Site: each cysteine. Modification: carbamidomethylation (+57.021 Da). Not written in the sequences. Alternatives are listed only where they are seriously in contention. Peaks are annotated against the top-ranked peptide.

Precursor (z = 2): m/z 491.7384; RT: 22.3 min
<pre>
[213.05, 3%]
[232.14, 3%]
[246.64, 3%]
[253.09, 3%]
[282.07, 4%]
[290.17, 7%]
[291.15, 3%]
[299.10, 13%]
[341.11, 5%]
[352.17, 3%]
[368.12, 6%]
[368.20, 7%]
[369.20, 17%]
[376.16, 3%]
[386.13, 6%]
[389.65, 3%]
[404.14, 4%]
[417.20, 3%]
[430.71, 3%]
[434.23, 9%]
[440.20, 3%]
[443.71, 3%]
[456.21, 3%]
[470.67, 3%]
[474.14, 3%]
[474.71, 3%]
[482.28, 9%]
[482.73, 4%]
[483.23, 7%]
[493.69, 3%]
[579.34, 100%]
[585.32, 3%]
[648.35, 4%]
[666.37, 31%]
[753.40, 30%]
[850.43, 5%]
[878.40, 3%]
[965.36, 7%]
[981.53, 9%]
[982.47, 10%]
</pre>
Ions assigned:
  369.20 y3+
  482.28 y4+
  579.34 y5+
  290.17 y5++
  666.37 y6+
  753.40 y7+
  434.23 y8++
  404.14 b4+
  352.17 y3-NH3+
  648.35 y6-H2O+
  368.20 y7-H2O++
  850.43 y8-NH3+
  299.10 b3-H2O+
  386.13 b4-H2O+
  482.73 precursor-H2O++
  483.23 precursor-NH3++
  982.47 precursor+
Rank 1: DNSSPIHGR
Confidence in the match: very high, 99%
Competing matches: none found
Modifications: none; Chemical formula: C39H63N15O15; Precursor error: -0.6 ppm; Bonds covered: 6 of 8; From protein: Aldehyde dehydrogenase (CCNA_03695, A0A0H3CCV8); Organism: Caulobacter vibrioides; Termini: one end was not made by the enzyme; Residues whose order the peaks leave open: H7-R9

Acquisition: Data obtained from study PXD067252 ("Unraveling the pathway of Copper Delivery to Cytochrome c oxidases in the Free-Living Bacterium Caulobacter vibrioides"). The sample analysed here came from Caulobacter vibrioides NA1000. Conditions of this sample: strain: NA1000; material: whole cells. Enzyme used for proteolysis: trypsin. The spectra were recorded on timsTOF Pro.